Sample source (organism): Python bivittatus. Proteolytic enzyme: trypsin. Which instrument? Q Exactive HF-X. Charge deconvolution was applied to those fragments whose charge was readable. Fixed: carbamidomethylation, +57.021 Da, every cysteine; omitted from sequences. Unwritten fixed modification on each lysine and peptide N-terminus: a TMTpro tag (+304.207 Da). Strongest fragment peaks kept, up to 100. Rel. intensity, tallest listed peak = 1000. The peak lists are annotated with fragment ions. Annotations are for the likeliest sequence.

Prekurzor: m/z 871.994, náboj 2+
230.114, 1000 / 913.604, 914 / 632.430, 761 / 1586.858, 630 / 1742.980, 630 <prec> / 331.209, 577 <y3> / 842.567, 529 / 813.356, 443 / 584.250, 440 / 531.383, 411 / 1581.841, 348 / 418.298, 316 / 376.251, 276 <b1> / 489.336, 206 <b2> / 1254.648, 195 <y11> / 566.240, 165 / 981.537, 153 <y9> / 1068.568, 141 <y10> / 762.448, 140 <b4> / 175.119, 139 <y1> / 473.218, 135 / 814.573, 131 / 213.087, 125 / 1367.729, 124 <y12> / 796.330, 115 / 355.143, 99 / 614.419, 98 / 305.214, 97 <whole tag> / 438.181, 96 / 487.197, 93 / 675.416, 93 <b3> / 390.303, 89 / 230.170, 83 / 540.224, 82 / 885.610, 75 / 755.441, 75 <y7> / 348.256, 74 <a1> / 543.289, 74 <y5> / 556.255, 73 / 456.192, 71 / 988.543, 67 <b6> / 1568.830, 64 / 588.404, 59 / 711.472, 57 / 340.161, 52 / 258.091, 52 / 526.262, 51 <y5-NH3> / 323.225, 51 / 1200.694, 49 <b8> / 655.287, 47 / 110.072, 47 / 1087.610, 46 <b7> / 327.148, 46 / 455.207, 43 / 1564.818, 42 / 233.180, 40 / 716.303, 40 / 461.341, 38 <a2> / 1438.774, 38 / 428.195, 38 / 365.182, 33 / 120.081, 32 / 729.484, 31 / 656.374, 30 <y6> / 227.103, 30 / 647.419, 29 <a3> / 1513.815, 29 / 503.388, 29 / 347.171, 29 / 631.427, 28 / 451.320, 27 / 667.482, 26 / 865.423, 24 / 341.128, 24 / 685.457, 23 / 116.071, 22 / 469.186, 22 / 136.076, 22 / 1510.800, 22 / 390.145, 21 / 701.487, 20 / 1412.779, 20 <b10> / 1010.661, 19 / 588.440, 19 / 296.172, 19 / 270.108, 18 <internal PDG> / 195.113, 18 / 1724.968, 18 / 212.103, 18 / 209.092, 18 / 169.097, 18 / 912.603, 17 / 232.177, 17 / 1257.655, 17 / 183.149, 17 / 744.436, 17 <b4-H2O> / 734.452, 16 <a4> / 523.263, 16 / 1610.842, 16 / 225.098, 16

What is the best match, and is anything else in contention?
AIWSPEVLPDGVR (confident, 99%)

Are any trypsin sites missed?
It has none.

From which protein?
Aldose 1-epimerase (GALM, A0A9F2W9G5), residues 116 to 128.